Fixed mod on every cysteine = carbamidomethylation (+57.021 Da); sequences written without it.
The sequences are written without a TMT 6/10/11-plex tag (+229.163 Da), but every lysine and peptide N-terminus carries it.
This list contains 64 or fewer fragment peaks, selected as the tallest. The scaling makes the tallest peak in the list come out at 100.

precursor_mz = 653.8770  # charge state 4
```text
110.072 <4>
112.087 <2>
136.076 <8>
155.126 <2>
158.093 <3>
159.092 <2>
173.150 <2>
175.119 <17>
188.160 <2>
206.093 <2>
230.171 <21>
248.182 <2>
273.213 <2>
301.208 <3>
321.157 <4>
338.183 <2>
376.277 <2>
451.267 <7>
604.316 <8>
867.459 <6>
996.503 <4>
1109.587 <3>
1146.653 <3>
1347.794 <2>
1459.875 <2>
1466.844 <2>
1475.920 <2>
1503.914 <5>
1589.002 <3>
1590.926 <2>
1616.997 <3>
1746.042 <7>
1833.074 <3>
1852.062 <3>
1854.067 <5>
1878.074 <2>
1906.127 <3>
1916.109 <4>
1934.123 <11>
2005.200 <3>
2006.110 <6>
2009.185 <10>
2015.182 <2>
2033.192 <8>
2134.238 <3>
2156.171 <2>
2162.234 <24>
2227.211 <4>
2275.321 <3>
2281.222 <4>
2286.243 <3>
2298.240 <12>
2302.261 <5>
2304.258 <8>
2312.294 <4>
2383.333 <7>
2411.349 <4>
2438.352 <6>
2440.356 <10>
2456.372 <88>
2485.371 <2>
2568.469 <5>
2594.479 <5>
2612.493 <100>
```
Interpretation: ATSDKANKLESTVEIYR 99%
Matched intensity: 59%
Cleavages seen: 12 of 16
Precursor neutral mass: 2611.479 Da
Order not shown by the fragments: T2-D4, K5-N7
Interpreted peaks: 175.119 = y1; 338.183 = y2; 451.267 = y3; 867.459 = y7; 996.503 = y8; 1109.587 = y9; 1466.844 = y10; 2009.185 = y13; 2312.294 = y16; 301.208 = b1; 604.316 = b4; 1146.653 = b7; 1503.914 = b8; 1616.997 = b9; 1746.042 = b10; 1833.074 = b11; 1934.123 = b12; 2033.192 = b13; 2162.234 = b14; 2275.321 = b15; 158.093 = y1-17; 321.157 = y2-17; 1916.109 = b12-18; 2015.182 = b13-18; 273.213 = a1; 1475.920 = a8; 1589.002 = a9; 1906.127 = a12; 2005.200 = a13; 2134.238 = a14; 2612.493 = precursor; 112.087 = imm(R-17); 136.076 = imm(Y); 230.171 = intact tag

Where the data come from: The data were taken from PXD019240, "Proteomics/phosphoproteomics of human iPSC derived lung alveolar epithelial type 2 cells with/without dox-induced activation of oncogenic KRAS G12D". The sample is from Homo sapiens. Sample conditions: strain: iPSC line with NKX2-1 GFP and SFTPC tdTomato reporters; material: iPSC-derived alveolar epithelial type 2 cells; genotype: doxycycline-inducible KRAS G12D in AAVS1; extract: whole proteome; tmt mix: doxycycline vs vehicle. enzyme=trypsin. The mass spectrometer was Q Exactive HF-X. Where isotope peaks gave a fragment's charge, it was converted to its singly charged m/z.